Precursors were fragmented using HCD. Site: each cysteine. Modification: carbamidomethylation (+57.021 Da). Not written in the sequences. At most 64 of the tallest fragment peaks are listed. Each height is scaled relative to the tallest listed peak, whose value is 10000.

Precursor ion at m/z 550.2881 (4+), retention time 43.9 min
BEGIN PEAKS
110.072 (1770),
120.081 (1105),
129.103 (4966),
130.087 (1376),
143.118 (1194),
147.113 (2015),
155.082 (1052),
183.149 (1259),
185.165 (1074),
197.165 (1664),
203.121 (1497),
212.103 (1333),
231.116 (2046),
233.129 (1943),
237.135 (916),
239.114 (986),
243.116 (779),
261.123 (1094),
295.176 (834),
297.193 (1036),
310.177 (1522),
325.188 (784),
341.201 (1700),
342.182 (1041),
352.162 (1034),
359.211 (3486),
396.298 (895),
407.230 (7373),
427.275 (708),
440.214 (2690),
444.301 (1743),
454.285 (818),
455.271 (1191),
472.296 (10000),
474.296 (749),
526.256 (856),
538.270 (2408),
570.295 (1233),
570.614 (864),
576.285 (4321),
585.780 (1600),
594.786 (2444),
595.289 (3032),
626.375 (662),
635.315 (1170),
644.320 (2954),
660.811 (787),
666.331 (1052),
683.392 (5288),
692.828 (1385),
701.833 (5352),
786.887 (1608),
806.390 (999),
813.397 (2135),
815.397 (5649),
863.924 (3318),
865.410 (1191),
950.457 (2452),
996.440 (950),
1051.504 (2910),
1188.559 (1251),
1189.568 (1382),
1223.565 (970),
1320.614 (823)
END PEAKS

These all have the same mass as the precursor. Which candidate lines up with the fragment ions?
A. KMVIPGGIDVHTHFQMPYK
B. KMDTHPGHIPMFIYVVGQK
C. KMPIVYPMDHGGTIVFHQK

A: KMVIPGGIDVHTHFQMPYK.

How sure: almost certain
Annotated peaks: imm(H) = 110.072, imm(F) = 120.081, y_1-H2O = 129.103, y_1-NH3 = 130.087, y_1 = 147.113, internal PG = 155.082, internal MV-CO = 203.121, internal PGG = 212.103, internal MV = 231.116, internal VH = 237.135, internal HT = 239.114, b_2-NH3 = 243.116, y_4-NH3++ = 261.123, y_2 = 310.177, internal IPGG = 325.188, b_3-H2O = 341.201, b_3-NH3 = 342.182, internal DVH = 352.162, b_3 = 359.211, y_3 = 407.230, internal PGGID = 440.214, a_4 = 444.301, b_4-H2O = 454.285, b_4-NH3 = 455.271, b_4 = 472.296, y_8++ = 526.256, y_4 = 538.270, y_15+++ = 576.285, y_9-H2O++ = 585.780, y_9++ = 594.786, y_9++ iso1 = 595.289, b_6 = 626.375, y_10-H2O++ = 635.315, y_10++ = 644.320, y_5 = 666.331, b_7 = 683.392, y_11-H2O++ = 692.828, y_11++ = 701.833, y_13++ = 786.887, y_14-H2O++ = 806.390, y_6 = 813.397, y_14++ = 815.397, y_15++ = 863.924, y_7 = 950.457, y_8 = 1051.504, y_9 = 1188.559, y_9 iso1 = 1189.568